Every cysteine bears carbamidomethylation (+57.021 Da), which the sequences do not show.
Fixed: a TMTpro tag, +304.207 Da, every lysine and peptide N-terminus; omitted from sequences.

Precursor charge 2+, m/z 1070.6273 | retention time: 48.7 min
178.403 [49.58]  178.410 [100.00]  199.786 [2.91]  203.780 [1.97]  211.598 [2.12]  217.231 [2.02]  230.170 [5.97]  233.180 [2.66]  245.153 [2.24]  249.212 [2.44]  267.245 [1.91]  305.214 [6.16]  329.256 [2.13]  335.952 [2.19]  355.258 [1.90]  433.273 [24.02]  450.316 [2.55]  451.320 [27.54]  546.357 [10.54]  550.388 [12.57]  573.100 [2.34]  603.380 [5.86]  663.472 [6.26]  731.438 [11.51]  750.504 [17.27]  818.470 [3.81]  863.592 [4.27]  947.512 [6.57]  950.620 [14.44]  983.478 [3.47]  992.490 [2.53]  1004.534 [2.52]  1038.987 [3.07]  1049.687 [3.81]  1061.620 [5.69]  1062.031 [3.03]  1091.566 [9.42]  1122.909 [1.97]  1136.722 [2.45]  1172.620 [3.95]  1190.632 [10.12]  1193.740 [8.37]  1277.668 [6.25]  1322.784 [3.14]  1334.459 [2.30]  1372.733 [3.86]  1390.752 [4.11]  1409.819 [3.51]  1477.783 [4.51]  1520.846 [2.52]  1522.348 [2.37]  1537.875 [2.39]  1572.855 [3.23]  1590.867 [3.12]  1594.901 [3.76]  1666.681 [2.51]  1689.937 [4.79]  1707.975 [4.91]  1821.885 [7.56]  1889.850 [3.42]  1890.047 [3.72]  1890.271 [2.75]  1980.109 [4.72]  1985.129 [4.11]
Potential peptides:
* QLGQSEGSVSLSLVK (confident, 99%)
Calculated mass: 2139.2396 Da
Error: +0.2 ppm
Explained intensity: 52%
Bond coverage: 14 of 14
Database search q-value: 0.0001
Measured neutral mass: 2139.240 Da
Identified fragments: 305.21 = whole tag, 433.27 = b1, 451.32 = y1, 546.36 = b2, 550.39 = y2, 603.38 = b3, 663.47 = y3, 731.44 = b4, 750.50 = y4, 818.47 = b5, 863.59 = y5, 947.51 = b6, 950.62 = y6, 1004.53 = b7, 1049.69 = y7, 1061.62 = prec-H2O(2+), 1091.57 = b8, 1136.72 = y8, 1172.62 = b9-H2O, 1190.63 = b9, 1193.74 = y9, 1277.67 = b10, 1322.78 = y10, 1372.73 = b11-H2O, 1390.75 = b11, 1409.82 = y11, 1477.78 = b12, 1520.85 = y12-NH3, 1537.88 = y12, 1572.86 = b13-H2O, 1590.87 = b13, 1594.90 = y13, 1689.94 = b14, 1707.98 = y14

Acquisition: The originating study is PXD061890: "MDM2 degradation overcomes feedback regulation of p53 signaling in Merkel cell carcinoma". The biological source of the sample is Homo sapiens. Enzymatic digestion was performed using trypsin. Mass spectrometer: Orbitrap Fusion Lumos. Fragmentation method: HCD.